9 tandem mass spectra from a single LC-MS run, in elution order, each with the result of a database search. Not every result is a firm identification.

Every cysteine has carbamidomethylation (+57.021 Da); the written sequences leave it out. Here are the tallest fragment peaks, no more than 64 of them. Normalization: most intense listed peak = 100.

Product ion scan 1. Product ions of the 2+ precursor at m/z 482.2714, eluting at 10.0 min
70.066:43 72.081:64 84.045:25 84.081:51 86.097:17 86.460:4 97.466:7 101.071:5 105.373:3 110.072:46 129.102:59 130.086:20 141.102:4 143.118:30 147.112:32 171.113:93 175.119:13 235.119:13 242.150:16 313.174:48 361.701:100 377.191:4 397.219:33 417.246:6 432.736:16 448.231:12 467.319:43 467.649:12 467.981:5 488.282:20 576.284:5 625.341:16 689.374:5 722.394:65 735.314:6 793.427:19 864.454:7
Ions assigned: no ion series assigned
Call: no peptide assigned
Observed mass: 962.528 Da

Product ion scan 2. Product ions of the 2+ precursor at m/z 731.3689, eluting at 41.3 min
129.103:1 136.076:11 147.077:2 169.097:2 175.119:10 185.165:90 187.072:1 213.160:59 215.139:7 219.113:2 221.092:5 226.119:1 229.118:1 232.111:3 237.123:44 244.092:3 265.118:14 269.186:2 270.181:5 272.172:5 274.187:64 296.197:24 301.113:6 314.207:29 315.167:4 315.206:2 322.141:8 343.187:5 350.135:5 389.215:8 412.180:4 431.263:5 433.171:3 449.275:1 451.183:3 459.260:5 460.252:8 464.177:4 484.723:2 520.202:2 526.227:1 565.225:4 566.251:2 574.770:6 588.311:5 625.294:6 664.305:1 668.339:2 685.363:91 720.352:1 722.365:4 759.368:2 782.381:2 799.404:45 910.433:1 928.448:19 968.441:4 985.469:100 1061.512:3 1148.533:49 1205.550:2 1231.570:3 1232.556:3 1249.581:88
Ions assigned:
y1: 175.119
y2: 274.187
y3: 389.215
y4: 460.252
y5: 588.311
y6: 685.363
y6^2+: 343.187
y7: 799.404
y8: 928.448
y9: 985.469
y10: 1148.533
y10^2+: 574.770
y11: 1249.581
y11^2+: 625.294
b2: 213.160
b3: 314.207
y6-NH3: 668.339
y7-NH3: 782.381
y8-H2O: 910.433
y9-NH3: 968.441
y9-NH3^2+: 484.723
y10-NH3^2+: 566.251
y11-H2O: 1231.570
y11-NH3: 1232.556
b3-H2O: 296.197
b4-H2O: 459.260
b7-H2O: 759.368
a2: 185.165
precursor-H2O^2+: 722.365
int GE: 187.072
int IT: 215.139
int YG: 221.092
int PQ: 226.119
int TY-CO: 237.123
int EN: 244.092
int TY: 265.118
int GEN: 301.113
int TYG: 322.141
int YGE: 350.135
int PQAD: 412.180
int TYGE: 451.183
int YGEN: 464.177
imm(Y): 136.076
Call: VITYGENPQADVR (prob. 99%)
Modifications: none; Monoisotopic mass: 1460.7260 Da; Precursor mass error: -1.9 ppm; Bond coverage: 11 of 12; Observed mass: 1460.723 Da

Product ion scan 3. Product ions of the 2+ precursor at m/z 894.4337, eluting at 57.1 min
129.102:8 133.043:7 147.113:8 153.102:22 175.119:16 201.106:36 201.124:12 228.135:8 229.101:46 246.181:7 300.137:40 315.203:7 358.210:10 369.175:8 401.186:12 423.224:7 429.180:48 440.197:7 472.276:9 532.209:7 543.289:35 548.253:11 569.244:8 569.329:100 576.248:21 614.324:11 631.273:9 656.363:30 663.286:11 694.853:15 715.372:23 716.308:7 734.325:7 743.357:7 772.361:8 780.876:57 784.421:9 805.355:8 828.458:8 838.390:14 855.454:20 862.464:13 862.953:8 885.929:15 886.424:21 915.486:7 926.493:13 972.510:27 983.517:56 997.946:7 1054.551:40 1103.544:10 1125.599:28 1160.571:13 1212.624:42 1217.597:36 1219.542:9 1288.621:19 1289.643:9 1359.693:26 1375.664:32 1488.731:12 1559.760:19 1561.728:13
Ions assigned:
y1: 175.119
y5: 543.289
y6: 614.324
y7: 715.372
y8: 828.458
y11: 1103.544
y12: 1160.571
y13: 1217.597
y14: 1288.621
y15: 1375.664
y17^2+: 780.876
b2: 228.135
y17-NH3^2+: 772.361
precursor-NH3^2+: 885.929
int PVGD: 369.175
precursor-NH3^2+ isotope: 886.424
Call: LNNASAGGM(+15.99)GAITAPVGDR (prob. 95%)
Modifications: oxidation on M9; Monoisotopic mass: 1786.8632 Da; Precursor mass error: -5.8 ppm; Bond coverage: 11 of 18; Protein match: Outer membrane protein beta-barrel domain-containing protein (F7D13_10685, A0ABX6EI46); Observed mass: 1786.853 Da
Probably mixed in: PMAEFSAAGAAQSPPEVK (2+, m/z 894.44): y1 147.113, b2 229.101, y2 246.181, b3 300.137, b4 429.180, y4 472.276, y5 569.329, b5 576.248, y6 656.363, b6 663.286, y7 784.421, b8 805.355, y8 855.454, y9 926.493, y10 983.517, y11 1054.551, y13 1212.624, b13 1219.542, y14 1359.693, y15 1488.731

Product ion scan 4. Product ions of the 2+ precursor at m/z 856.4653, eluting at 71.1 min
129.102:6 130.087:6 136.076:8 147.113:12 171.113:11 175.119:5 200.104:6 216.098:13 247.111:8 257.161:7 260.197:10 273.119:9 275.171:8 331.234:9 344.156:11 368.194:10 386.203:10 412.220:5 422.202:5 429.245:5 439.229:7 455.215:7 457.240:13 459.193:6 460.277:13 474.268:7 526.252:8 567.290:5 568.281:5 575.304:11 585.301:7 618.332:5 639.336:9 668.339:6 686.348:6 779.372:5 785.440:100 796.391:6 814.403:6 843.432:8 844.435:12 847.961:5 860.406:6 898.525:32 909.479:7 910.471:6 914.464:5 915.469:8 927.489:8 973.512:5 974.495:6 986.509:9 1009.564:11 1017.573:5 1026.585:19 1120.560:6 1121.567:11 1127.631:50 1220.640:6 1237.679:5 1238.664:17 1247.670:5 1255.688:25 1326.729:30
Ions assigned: no ion series assigned
Call: unidentified
Observed mass: 1710.916 Da

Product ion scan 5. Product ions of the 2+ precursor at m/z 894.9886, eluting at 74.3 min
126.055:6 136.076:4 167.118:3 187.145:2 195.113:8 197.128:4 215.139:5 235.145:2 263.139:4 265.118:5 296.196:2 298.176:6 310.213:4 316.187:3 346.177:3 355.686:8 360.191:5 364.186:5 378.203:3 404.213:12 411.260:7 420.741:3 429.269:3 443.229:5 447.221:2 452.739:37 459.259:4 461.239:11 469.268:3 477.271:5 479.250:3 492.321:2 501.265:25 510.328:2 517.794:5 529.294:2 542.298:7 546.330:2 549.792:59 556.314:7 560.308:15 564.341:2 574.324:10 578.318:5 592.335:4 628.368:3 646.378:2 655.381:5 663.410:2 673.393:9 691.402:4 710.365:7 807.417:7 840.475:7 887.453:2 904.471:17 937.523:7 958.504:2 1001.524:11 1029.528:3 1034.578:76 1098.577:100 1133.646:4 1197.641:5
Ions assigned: no ion series assigned
Call: no reliable match
Observed mass: 1787.963 Da

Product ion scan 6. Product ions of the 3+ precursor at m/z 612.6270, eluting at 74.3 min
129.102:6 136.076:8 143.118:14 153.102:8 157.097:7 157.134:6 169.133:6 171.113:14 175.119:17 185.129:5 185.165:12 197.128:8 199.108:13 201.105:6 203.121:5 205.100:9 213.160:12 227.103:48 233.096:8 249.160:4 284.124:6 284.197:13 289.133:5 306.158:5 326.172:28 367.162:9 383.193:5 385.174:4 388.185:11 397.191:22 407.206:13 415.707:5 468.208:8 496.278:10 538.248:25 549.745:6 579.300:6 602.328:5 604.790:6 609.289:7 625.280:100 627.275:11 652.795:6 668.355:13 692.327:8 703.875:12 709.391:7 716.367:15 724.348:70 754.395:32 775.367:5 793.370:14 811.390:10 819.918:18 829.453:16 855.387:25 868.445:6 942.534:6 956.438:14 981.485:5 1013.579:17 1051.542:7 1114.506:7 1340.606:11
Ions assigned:
y1: 175.119
y2: 306.158
y3: 407.206
y4: 538.248
y5: 625.280
y6: 724.348
y7: 855.387
y8: 956.438
y10: 1114.506
y12: 1340.606
b2: 171.113
b5: 496.278
b10: 981.485
y2-NH3: 289.133
b2-H2O: 153.102
a2: 143.118
int VP-CO: 169.133
int VP: 197.128
int PE-CO: 199.108
int TM-CO: 205.100
int PE: 227.103
int TM: 233.096
int PEG: 284.124
int PEV: 326.172
int VPEG: 383.193
int PEGT: 385.174
int PEVPEG: 609.289
Call: VAPEVPEGTTMVSMTMR (prob. 99%)
Modifications: none; Monoisotopic mass: 1834.8627 Da; Precursor mass error: -1.9 ppm; Bond coverage: 11 of 16; Observed mass: 1834.859 Da

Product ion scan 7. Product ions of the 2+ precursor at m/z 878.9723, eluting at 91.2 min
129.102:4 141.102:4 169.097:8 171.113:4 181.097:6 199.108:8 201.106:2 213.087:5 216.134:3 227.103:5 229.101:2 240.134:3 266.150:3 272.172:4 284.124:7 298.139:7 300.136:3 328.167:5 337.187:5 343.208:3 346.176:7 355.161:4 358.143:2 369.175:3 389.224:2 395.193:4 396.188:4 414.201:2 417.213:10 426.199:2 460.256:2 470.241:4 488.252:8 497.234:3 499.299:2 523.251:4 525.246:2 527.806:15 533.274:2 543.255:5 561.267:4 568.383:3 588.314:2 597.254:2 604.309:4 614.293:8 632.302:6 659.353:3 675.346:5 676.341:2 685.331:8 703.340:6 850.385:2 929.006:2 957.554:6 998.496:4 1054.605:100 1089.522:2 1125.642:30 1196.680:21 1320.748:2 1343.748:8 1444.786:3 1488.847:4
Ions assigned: no ion series assigned
Call: no peptide assigned
Observed mass: 1755.930 Da

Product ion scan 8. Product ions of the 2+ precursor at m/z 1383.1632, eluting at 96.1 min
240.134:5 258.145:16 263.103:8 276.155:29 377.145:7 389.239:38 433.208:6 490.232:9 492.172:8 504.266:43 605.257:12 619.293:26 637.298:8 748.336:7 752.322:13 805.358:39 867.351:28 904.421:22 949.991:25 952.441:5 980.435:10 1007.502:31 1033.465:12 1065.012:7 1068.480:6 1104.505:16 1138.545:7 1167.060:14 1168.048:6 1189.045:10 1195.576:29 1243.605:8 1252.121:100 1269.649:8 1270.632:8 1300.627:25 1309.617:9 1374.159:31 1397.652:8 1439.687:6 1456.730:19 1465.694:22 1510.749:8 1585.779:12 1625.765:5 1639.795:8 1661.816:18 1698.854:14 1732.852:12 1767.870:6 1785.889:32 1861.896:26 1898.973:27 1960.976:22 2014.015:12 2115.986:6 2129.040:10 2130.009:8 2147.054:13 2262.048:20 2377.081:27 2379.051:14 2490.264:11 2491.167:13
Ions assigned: no ion series assigned
Call: no reliable match
Observed mass: 2764.312 Da

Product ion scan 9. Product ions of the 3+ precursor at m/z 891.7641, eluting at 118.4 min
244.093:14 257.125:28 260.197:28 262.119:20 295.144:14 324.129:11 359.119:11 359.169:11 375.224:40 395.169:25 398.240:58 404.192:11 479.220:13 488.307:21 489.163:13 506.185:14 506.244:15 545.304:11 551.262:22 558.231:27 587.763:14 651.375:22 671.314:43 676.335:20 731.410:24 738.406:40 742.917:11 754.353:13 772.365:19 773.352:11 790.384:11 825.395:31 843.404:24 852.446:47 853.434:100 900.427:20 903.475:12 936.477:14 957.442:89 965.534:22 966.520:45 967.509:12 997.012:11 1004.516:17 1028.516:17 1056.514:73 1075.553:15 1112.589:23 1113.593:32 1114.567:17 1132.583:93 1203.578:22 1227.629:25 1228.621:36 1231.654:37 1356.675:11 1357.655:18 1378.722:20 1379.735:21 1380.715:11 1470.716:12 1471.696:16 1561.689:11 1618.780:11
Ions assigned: no ion series assigned
Call: unassigned
Observed mass: 2672.270 Da

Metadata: The sample was obtained from Methylocystis hydrogenophila. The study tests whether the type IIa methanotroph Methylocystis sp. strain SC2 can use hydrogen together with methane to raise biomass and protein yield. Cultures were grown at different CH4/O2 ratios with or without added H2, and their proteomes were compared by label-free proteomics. Sample details: strain: SC2; material: cells. Protein cleavage by trypsin. The mass spectrometer used for acquisition was Q Exactive.